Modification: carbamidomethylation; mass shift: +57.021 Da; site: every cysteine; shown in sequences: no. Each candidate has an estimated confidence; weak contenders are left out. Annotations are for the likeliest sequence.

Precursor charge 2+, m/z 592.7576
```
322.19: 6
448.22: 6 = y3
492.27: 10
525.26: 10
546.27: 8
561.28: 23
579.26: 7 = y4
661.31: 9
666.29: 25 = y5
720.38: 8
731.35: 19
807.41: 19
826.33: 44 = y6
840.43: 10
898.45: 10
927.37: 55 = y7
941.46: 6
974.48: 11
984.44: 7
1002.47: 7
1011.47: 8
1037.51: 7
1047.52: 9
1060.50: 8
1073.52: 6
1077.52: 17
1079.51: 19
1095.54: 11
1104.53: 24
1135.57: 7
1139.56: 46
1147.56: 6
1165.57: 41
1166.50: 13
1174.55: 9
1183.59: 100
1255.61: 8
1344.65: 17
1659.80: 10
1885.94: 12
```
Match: SGLTCSMWDK [99%]
Modified residues: only the fixed ones
Chemical formula: C49H77N13O17S2
Intensity explained: 20%
Bond coverage: 5 of 9
Measured neutral mass: 1183.501 Da
Order not shown by the fragments: S1-L3, W8-K10

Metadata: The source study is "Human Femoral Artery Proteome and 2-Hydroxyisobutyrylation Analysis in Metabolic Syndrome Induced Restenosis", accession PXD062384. Sample source (organism): Homo sapiens. Proteins were digested with trypsin. Instrument = timsTOF Pro. The software merged each recognised isotope cluster into one peak at charge 1.